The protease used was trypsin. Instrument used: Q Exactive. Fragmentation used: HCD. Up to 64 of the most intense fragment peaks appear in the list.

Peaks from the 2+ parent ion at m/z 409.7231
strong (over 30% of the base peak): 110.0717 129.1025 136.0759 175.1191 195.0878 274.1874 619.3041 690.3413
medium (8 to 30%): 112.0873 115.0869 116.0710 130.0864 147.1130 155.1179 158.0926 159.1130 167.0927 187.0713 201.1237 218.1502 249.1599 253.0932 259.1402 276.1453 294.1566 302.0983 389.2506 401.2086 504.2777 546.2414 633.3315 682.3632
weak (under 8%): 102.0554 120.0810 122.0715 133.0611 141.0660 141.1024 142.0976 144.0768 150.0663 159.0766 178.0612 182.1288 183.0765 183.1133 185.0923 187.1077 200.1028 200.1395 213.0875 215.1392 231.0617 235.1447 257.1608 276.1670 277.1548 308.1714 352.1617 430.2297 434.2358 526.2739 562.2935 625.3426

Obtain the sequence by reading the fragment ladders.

The precursor sits at m/z 409.7231 with charge 2+, so the neutral mass is 817.432 Da.

Take water plus a proton (19.018) as the start and read the y series from the C-terminus:
y1 175.1191: +156.1013 = R
y2 276.1670: +101.0479 = T
y3 389.2506: +113.0836 = L/I
y4 504.2777: +115.0271 = D
y5 619.3041: +115.0264 = D
y6 690.3413: +71.0372 = A
Whole peptide (MH+) minus the last y ion: 128.10 = K

Spectrum assigned to KADDLTR (calc. 817.429 Da). Caveat: nothing in these steps tells L from I.

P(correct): 99%
Peak annotations:
mz,ion
175.1191,y1
276.1670,y2
389.2506,y3
504.2777,y4
619.3041,y5
690.3413,y6
200.1395,b2
158.0926,y1-NH3
259.1402,y2-NH3
182.1288,b2-H2O
183.1133,b2-NH3
401.2086,parent-NH3²⁺
302.0983,int ADD
112.0873,imm(R-NH3)